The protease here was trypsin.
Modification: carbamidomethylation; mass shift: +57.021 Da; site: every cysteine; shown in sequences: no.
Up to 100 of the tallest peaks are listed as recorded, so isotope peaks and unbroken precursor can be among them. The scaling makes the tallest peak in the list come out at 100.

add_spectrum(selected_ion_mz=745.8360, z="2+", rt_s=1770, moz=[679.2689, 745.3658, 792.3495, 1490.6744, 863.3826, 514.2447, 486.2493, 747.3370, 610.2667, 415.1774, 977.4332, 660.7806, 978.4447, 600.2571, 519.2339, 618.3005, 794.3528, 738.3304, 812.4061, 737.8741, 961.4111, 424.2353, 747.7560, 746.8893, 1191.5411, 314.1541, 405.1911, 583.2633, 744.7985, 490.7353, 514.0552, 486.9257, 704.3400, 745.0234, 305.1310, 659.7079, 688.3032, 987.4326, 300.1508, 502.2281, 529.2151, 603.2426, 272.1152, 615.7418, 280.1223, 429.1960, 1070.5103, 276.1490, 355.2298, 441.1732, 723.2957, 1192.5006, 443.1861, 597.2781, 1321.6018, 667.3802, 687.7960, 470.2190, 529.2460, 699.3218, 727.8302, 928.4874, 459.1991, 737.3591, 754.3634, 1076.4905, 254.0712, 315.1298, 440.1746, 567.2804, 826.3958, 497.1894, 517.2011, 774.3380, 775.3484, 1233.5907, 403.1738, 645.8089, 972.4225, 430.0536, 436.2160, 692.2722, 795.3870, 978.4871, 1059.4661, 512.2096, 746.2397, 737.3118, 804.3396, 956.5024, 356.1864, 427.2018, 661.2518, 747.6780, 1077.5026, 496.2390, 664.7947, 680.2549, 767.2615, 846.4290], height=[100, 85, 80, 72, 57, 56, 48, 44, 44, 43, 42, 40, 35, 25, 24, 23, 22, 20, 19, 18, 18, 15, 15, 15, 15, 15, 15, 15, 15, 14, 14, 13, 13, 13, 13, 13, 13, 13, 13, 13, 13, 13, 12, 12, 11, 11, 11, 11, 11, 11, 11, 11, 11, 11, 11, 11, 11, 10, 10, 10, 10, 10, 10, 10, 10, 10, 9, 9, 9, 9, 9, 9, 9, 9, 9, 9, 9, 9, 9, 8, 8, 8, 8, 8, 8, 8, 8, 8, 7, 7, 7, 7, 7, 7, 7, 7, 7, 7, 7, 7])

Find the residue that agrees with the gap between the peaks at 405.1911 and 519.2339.
The gap comes to 114.0428. The residue that fits is asparagine (N), residue mass 114.0429.

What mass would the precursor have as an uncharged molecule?
M = (m/z − 1.00728) × 2 = 1489.657 Da.

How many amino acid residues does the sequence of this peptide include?
The peptide has 13 residues.

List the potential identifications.
GLEDVNAICNEEK [99%]

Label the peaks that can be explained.
276.15: y2, 300.15: b3, 405.19: y3, 415.18: b4, 459.20: internal NAIC, 486.25: a5, 496.24: b5-H2O, 514.24: b5, 517.20: internal ICNE, 519.23: y4, 610.27: b6-H2O, 660.78: y11^2, 661.25: y5-H2O, 679.27: y5, 699.32: b7, 737.31: precursor-NH3^2, 774.34: y6-H2O, 775.35: y6-H2O isotope, 792.35: y6, 795.39: b8-NH3, 812.41: b8, 863.38: y7, 972.42: b9, 977.43: y8, 978.44: y8 isotope, 1059.47: y9-NH3, 1076.49: y9, 1077.50: y9 isotope

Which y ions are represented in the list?
y2, y3, y4, y5, y6, y7, y8, y9 and y11.

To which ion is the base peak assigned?
The annotation at m/z 679.2689 is y5, which stands for the last 5 residues (CNEEK), charge 1+.

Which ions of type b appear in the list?
b3, b4, b5, b7, b8 and b9.

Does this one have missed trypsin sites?
No site was missed.